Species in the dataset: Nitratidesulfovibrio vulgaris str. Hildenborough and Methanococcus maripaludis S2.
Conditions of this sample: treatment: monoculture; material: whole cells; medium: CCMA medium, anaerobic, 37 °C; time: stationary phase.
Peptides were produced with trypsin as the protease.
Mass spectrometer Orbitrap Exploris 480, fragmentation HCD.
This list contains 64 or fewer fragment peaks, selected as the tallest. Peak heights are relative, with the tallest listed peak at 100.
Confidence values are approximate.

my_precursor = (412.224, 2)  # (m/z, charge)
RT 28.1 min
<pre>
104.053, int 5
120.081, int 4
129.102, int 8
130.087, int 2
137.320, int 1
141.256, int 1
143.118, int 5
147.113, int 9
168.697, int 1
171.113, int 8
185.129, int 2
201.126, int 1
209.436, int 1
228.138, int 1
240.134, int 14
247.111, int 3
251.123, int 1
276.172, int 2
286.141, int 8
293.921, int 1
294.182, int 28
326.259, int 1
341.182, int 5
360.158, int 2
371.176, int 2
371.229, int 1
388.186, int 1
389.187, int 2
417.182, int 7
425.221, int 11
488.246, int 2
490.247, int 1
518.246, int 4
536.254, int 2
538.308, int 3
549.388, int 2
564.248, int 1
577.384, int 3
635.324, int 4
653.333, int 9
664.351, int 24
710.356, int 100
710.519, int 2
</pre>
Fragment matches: imm. M = 104.053; imm. F = 120.081; y(1)-H2O = 129.102; y(1)-NH3 = 130.087; a(2) = 143.118; y(1) = 147.113; b(2) = 171.113; y(2)-H2O = 276.172; b(3) = 286.141; y(2) = 294.182; internal-DML = 360.158; a(4) = 389.187; b(4) = 417.182; y(4) = 538.308; y(5)-H2O = 635.324; y(5) = 653.333; y(6) = 710.356
ID: LGDMLFK
Confidence: 99%
PTMs: none; Calculated monoisotopic mass: 822.4310 Da; From protein: Glycosyl transferase, group 1 (MMP0356, Q6M0B5); Position in protein: 92-98; Species: Methanococcus maripaludis; Residues whose order the peaks leave open: none